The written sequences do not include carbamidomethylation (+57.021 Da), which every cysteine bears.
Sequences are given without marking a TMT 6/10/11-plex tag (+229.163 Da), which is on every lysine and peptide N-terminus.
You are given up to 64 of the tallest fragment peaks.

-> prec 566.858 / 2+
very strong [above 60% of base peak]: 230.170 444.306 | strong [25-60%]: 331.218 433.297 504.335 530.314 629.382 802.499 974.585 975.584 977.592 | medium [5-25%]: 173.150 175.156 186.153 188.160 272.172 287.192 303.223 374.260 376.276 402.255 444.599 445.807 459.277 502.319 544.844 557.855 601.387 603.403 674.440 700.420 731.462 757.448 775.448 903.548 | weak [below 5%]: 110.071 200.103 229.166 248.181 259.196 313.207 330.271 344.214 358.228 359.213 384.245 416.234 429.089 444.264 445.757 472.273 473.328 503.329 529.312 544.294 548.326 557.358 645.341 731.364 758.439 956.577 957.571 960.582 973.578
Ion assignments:
- internal-AGA, 200.103
- whole tag, 230.170
- a1, 303.223
- b1, 331.218
- a2, 374.260
- y1, 376.276
- b2-18, 384.245
- b2, 402.255
- y2, 433.297
- b3, 459.277
- a4, 502.319
- y3, 504.335
- b4, 530.314
- precursor-18^2, 557.855
- a5, 601.387
- y4, 603.403
- b5, 629.382
- y5, 674.440
- b6, 700.420
- y6, 731.462
- b7, 757.448
- y7, 802.499
Candidate sequences:
#1 TAGAVAGK (99%)
Monoisotopic mass: 1131.7018 Da
Share of listed intensity explained: 55%
Backbone bonds with an ion: 7 of 7
Protein match: 26S proteasome non-ATPase regulatory subunit 1 (Psmd1, O88761)
Location: 303-310
Residues the ladder does not order: none

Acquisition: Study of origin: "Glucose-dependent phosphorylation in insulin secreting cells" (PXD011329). The sample comes from Rattus norvegicus. Recorded for this sample: strain: INS-1E; material: cell lysate; medium: Krebs-Ringer bicarbonate HEPES buffer; multiplexed conditions: high glucose 16.7 mM and low glucose 2.5 mM at 5, 30 and 60 min. The peptides come from proteins digested with trypsin. Instrument used: LTQ Orbitrap Elite.